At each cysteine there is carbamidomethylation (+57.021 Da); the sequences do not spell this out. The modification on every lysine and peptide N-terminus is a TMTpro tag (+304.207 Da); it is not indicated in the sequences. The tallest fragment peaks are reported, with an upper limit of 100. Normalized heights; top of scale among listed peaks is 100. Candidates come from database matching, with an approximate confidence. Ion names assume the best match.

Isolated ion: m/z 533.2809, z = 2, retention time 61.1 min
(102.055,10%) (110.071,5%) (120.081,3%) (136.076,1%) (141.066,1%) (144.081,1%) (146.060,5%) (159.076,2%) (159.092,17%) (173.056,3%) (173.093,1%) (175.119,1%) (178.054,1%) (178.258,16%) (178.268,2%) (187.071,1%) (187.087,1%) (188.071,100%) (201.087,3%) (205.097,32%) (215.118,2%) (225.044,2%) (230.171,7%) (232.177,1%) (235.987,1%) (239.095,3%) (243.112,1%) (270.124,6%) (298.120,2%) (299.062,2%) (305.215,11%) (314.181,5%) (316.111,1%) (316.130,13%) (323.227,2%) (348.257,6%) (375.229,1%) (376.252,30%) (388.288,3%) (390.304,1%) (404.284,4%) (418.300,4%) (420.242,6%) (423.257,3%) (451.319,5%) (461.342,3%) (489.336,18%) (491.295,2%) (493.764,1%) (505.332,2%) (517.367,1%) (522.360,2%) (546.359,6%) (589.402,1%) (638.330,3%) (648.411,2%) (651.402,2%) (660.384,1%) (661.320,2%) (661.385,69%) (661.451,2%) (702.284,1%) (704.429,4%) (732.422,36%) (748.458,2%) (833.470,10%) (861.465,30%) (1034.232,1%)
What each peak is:
* 102.055 = imm E
* 159.076 = int. DA-CO
* 159.092 = imm W
* 173.056 = int. GD
* 173.093 = int. AE-CO
* 187.071 = int. DA
* 187.087 = y(1)-H2O
* 201.087 = int. AE
* 205.097 = y(1)
* 305.215 = cleaved tag
* 316.130 = y(2)-H2O
* 348.257 = a(1)
* 376.252 = b(1)
* 461.342 = a(2)
* 489.336 = b(2)
* 546.359 = b(3)
* 661.385 = b(4)
* 704.429 = a(5)
* 732.422 = b(5)
* 833.470 = a(6)
* 861.465 = b(6)
Top hit: AIGDAEW
Confidence: 99%
Mods: only the fixed ones
Molecular formula: C42[13C]7H73N9[15N]2O15
Intensity explained: 57%
Bond coverage: 6 of 6
Taxon: Mus musculus
Measured neutral mass: 1064.547 Da

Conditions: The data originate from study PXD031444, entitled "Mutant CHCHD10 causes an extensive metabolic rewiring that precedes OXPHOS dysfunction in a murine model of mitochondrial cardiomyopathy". Organism(s): Mus musculus. The sample: material: heart. Protease: trypsin. Peptides were fragmented with HCD and the spectra were recorded on Orbitrap Fusion Lumos.